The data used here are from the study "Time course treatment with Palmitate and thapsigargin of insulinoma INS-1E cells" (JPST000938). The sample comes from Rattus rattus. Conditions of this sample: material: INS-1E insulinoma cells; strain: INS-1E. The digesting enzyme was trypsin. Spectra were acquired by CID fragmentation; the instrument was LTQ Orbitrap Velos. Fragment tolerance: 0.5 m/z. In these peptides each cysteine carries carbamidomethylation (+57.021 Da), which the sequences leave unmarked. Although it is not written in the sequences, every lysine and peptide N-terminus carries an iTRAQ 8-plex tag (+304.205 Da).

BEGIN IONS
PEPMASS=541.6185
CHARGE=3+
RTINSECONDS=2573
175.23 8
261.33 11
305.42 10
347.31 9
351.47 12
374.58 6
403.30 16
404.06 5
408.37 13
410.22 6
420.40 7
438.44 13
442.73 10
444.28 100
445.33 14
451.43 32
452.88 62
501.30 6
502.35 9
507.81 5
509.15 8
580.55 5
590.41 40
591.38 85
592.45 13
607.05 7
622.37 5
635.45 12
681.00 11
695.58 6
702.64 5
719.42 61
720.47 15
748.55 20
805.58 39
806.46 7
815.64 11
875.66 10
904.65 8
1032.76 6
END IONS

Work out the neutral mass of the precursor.
Using (m/z − 1.00728) × 3, the mass is 1621.834 Da.

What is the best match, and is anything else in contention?
1. SQDLGVQFPGDR, probability 99%

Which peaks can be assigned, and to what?
y1 +R 175.23, y3 +GD 347.31, y4 +P 444.28, y5 +F 591.38, y6 +Q 719.42, y8 +GV 875.66, y8++ 438.44, b3 +SQD 635.45, b4 +L 748.55, b5 +G 805.58, b5++ 403.30, b6 +V 904.65, b6++ 452.88, b7 +Q 1032.76, b8++ +F 590.41, y6-H2O++ 351.47, b2-H2O 502.35, b7-H2O++ 507.81, y4 iso1 445.33, y5 iso1 592.45, y6 iso1 720.47, b5 iso1 806.46

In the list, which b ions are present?
b3, b4, b5, b6, b7 and b8.